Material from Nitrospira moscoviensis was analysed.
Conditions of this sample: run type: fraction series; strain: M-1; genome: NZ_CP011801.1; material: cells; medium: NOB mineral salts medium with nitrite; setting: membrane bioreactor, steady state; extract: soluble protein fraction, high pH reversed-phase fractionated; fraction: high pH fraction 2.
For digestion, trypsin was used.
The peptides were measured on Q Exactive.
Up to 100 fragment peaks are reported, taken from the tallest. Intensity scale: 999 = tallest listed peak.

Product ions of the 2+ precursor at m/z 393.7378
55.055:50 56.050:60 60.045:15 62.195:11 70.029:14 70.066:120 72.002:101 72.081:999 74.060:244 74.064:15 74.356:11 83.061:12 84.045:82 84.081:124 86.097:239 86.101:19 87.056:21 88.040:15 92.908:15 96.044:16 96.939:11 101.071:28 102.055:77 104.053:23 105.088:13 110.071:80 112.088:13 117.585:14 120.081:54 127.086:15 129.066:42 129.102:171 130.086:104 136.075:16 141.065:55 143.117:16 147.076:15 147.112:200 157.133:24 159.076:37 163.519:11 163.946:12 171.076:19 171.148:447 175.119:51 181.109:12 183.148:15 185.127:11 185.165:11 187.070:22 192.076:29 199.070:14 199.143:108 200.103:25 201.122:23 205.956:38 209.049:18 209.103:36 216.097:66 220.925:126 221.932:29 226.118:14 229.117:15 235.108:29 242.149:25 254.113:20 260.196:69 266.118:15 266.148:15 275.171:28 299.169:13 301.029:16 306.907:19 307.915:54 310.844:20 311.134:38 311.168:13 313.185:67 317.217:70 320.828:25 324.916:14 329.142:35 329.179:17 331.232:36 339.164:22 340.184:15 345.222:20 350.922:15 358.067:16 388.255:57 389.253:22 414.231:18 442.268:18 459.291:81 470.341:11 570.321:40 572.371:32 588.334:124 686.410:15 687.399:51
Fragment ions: 147.11 -> y1, 260.20 -> y2, 317.22 -> y3, 388.26 -> y4, 459.29 -> y5, 588.33 -> y6, 687.40 -> y7, 199.14 -> b2, 129.10 -> y1-H2O, 130.09 -> y1-NH3, 442.27 -> y5-NH3, 570.32 -> y6-H2O, 171.15 -> a2, 101.07 -> internal AG-CO, 129.07 -> internal AG, 200.10 -> internal AAG, 201.12 -> internal VE-CO, 229.12 -> internal VE, 242.15 -> internal AGL, 313.19 -> internal AAGL, 329.14 -> internal EAAG, 72.08 -> imm. V, 84.05 -> imm. E-H2O, 84.08 -> imm. K-NH3, 86.10 -> imm. L/I, 102.06 -> imm. E
Candidate: VVEAAGLK
ID confidence: confident
Other possibilities: none
Modified residues: none | Elemental formula: C35H63N9O11 | Calculated monoisotopic mass: 785.4647 Da | Intensity explained: 60% | Backbone bonds with an ion: 7 of 7 | Source protein: UDP-N-acetylenolpyruvoylglucosamine reductase (murB, A0A0K2G802) | Location: 250-257 | Species: Nitrospira moscoviensis | Measured neutral mass: 785.461 Da